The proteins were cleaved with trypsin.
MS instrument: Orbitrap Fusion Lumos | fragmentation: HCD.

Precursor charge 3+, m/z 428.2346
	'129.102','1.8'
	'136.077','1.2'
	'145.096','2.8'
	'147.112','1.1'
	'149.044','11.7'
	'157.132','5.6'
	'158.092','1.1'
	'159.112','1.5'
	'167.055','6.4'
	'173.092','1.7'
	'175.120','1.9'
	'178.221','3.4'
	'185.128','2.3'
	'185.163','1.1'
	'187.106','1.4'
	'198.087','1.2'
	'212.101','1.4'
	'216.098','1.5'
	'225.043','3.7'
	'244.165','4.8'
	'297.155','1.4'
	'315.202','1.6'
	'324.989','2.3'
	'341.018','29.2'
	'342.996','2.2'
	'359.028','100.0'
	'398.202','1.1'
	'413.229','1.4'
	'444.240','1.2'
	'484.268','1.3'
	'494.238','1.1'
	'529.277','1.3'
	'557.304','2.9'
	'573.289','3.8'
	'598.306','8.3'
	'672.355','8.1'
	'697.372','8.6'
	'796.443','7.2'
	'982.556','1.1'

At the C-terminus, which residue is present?
R = arginine.

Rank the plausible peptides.
ATGASVVVNATHR
Conf.: 0.99

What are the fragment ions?
145.10 (a2+) | 158.09 (y1-NH3+) | 173.09 (b2+) | 175.12 (y1+) | 212.10 (b3-H2O+) | 413.23 (y3+) | 484.27 (y4+) | 598.31 (y5+) | 697.37 (y6+) | 796.44 (y7+) | 982.56 (y9+)

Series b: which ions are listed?
b2.

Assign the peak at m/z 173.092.
That peak, m/z 173.092, is b2+: the first 2 residues (AT), charge 1+.

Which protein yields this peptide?
Uncharacterized protein (I4F81_005687, A0ACC3BZ39, Pyropia yezoensis), residues 49 to 61.

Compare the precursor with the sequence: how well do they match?
We calculate m/z 428.2336, so the error is +2.4 ppm.